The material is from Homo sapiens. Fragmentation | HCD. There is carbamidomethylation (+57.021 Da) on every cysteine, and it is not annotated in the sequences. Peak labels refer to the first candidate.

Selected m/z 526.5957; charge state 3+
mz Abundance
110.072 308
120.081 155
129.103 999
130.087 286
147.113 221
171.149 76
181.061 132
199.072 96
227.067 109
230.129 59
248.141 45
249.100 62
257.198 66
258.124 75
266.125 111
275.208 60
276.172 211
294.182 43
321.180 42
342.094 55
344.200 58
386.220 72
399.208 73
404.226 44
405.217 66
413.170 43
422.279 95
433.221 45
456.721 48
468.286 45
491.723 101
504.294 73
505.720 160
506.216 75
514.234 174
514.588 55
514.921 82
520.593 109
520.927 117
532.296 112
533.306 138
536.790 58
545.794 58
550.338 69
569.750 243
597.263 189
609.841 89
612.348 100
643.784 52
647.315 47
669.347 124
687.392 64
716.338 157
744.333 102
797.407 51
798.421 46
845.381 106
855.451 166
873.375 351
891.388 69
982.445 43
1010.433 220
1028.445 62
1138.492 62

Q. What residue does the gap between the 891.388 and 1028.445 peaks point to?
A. A difference of 137.057 is observed; it matches histidine (H), residue mass 137.059.

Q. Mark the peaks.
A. 147.113 is y1 +K, 275.208 is y2 +K, 422.279 is y3 +F, 550.338 is y4 +Q, 687.392 is y5 +H, 344.200 is y5^2, 609.841 is y9^2, 891.388 is b7, 1028.445 is b8 +H, 716.338 is b11^2 +QFK, 129.103 is y1-H2O, 130.087 is y1-NH3, 257.198 is y2-H2O, 533.306 is y4-NH3, 798.421 is y6-H2O, 227.067 is b2-H2O, 342.094 is b3-H2O, 597.263 is b5-H2O, 744.333 is b6-H2O, 873.375 is b7-H2O, 1010.433 is b8-H2O, 505.720 is b8-H2O^2, 506.216 is b8-NH3^2, 1138.492 is b9-H2O, 569.750 is b9-H2O^2, 643.784 is b10-NH3^2, 520.593 is prec-H2O^3, 520.927 is prec-NH3^3, 266.125 is HQ internal, 276.172 is FK internal, 433.221 is RFE internal, 110.072 is immonium H, 120.081 is immonium F

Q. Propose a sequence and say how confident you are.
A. EDDVRFEHQFKK (near certain)